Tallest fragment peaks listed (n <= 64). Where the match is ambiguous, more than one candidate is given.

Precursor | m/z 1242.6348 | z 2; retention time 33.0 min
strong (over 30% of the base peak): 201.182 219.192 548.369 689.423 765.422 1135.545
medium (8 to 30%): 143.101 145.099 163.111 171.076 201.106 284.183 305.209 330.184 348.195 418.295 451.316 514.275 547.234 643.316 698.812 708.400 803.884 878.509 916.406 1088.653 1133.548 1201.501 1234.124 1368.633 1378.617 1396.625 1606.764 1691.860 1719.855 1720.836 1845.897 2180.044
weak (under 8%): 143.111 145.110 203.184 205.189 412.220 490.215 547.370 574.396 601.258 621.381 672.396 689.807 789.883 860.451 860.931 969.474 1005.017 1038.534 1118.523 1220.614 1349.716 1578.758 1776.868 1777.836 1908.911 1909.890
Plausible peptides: {"[iTRAQ8plex]-IRDGNC[Carbamidomethyl]DC[Carbamidomethyl]TPLLGC[Carbamidomethyl]PK[iTRAQ8plex]": 0.99}
Modified residues: an iTRAQ 8-plex tag on the N-terminus, carbamidomethylation on C6, carbamidomethylation on C8, carbamidomethylation on C14 and an iTRAQ 8-plex tag on K16
Chemical formula: C89[13C]14H174N30[15N]2O32S3
Precursor mass error: +0.2 ppm
Backbone bonds with an ion: 10 of 15
Source protein: Kazal-type proteinase inhibitor (Q673H2)
Order taken from the database: G4-D7, C8-T9, P10-L11
Fragment matches:
- intact tag, 305.209
- b1+, 418.295
- y1+, 451.316
- y2+, 548.369
- b2+, 574.396
- b3-NH3+, 672.396
- b3+, 689.423
- b9-H2O++, 689.807
- b9++, 698.812
- y3+, 708.400
- y4+, 765.422
- b11++, 803.884
- y5+, 878.509
- y7+, 1088.653
- b7-NH3+, 1118.523
- b7+, 1135.545
- p-NH3++, 1234.124
- y9+, 1349.716
- a9+, 1368.633
- b9-H2O+, 1378.617
- b9+, 1396.625
- a11+, 1578.758
- b11+, 1606.764
- b12+, 1719.855
- b13+, 1776.868
- y13-H2O+, 1777.836

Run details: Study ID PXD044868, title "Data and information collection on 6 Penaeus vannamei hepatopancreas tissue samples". The sample was obtained from Penaeus vannamei. Experimental condition: material: hepatopancreas; treatment: white spot syndrome virus infection; time: 12 h post infection. The digest was prepared with trypsin. For these measurements the instrument was Q Exactive HF.